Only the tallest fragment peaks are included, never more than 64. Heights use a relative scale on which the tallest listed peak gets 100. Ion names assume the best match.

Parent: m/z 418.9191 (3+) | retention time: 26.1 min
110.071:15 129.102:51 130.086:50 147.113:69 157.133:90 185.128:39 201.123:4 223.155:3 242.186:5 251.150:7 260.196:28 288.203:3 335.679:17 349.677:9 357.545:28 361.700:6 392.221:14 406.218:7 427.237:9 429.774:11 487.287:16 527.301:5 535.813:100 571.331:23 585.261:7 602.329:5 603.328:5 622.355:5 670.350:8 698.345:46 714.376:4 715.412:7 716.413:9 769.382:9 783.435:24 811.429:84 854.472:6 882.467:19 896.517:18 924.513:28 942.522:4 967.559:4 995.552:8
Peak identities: 147.11 (y1), 260.20 (y2), 429.77 (y7^2+), 487.29 (y8^2+), 535.81 (y9^2+), 357.55 (y9^3+), 571.33 (y10^2+), 185.13 (b2), 769.38 (b7), 882.47 (b8), 995.55 (b9), 129.10 (y1-18), 130.09 (y1-17), 242.19 (y2-18), 527.30 (y9-17^2+), 157.13 (a2), 854.47 (a8), 967.56 (a9), 201.12 (int. SL), 585.26 (int. PDRES), 698.35 (int. PDRESL)
Interpretation: LAPDRESLLLK
Conf.: 99%
Alternative assignments: none
Formula: C56H99N15O17
Theoretical neutral mass: 1253.7343 Da
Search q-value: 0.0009
Precursor neutral mass: 1253.735 Da
Residues whose order the peaks leave open: R5-S7

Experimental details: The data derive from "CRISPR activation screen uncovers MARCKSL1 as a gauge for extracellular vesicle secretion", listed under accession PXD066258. Sample organism: Homo sapiens. The study asks how cells balance plasma membrane budding and late endosome fusion in extracellular vesicle release, following up a CRISPRa screen that identified MARCKSL1 as a regulator of CD63 surface display. These runs are gel bands from TurboID proximity biotinylation pull-downs used to find MARCKSL1 interaction partners in human cells. Digestion of the proteins employed trypsin. Fragmentation = HCD.